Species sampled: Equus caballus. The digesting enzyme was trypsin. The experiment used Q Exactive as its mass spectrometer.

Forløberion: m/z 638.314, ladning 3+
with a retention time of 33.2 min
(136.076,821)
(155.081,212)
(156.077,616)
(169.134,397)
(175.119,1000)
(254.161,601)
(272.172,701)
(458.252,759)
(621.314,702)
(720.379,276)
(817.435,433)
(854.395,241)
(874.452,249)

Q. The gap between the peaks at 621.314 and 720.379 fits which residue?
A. A gap of 99.065 fits valine (V), residue mass 99.068.

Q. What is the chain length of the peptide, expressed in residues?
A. 17 residues long.

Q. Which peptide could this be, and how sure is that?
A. PRPGESTEANGPVYPWR
Estimated confidence: confident, 99%

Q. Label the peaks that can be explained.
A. 175.119 y1; 136.076 imm. Y; 458.252 y3; 621.314 y4; 254.161 b2; 817.435 y6; 720.379 y5; 874.452 y7; 854.395 b8; 155.081 internal PG

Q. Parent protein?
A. Cartilage intermediate layer protein 2 (CILP2, F7CCP9), residues 867 to 883.